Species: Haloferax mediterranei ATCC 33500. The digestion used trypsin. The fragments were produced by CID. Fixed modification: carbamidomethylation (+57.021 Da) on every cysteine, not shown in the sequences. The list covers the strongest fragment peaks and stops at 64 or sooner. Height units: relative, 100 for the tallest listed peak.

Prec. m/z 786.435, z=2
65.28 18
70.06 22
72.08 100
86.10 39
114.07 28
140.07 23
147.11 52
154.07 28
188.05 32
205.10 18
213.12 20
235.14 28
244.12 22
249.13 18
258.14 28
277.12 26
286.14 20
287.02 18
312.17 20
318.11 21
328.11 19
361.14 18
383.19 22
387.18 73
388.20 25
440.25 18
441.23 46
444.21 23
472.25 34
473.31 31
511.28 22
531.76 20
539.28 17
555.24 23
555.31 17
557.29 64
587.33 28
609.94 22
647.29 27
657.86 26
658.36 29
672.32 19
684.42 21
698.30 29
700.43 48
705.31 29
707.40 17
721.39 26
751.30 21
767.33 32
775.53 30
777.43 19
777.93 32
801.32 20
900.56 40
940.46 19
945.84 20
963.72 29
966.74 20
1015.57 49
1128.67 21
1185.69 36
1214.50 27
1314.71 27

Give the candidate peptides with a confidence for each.
TGVEGLDSILNGGIVK (0.99)

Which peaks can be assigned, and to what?
72.08 = imm. V; 86.10 = imm. L/I; 147.11 = y1; 258.14 = b3; 286.14 = internal-GVE; 387.18 = b4; 444.21 = b5; 473.31 = y5; 539.28 = b6-H2O; 557.29 = b6; 657.86 = y13²⁺; 658.36 = y13²⁺ M+1; 672.32 = b7; 700.43 = y7; 707.40 = y14²⁺; 777.43 = prec-H2O²⁺; 777.93 = prec-NH3²⁺; 900.56 = y9; 1015.57 = y10; 1128.67 = y11; 1185.69 = y12; 1314.71 = y13

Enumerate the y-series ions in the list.
y1, y5, y7, y9, y10, y11, y12, y13 and y14.